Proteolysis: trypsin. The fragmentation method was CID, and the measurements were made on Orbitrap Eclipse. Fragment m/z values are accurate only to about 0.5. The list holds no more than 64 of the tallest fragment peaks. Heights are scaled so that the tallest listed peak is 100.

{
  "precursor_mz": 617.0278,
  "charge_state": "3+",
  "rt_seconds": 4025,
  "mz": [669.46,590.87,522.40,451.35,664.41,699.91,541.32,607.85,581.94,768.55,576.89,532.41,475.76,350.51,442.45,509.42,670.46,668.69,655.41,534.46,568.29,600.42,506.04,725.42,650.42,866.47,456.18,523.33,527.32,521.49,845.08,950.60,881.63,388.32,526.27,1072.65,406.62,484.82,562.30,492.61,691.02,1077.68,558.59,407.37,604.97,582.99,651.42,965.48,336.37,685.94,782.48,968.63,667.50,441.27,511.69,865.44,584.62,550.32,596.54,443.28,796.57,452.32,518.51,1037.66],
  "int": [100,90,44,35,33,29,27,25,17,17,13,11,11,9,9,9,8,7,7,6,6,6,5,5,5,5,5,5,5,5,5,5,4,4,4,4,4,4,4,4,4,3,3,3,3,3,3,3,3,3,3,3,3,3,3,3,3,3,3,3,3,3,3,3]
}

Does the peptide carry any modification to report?
Yes, a TMTpro tag on K3 and a TMTpro tag on K11.

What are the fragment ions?
y3 at 669.46 | b8++ at 590.87 | y2 at 522.40 | y1 at 451.35 | b9++ at 664.41 | b10++ at 699.91 | b7++ at 541.32 | b8-H2O++ at 581.94 | y4 at 768.55 | b7-H2O++ at 532.41 | b6-H2O++ at 475.76 | y3 13C at 670.46 | b3 at 725.42 | y2 13C at 523.33 | y7++ at 527.32 | y5 at 881.63 | b6++ at 484.82 | b6 at 968.63 | y5++ at 441.27 | b4 at 796.57 | y1 13C at 452.32

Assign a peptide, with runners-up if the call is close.
1. EYK[TMTpro]AGDLVFAK[TMTpro]: near certain, 99%

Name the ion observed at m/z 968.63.
Ion: b6. m/z: 968.63. Corresponds to the first 6 residues (EYKAGD), charge 1+.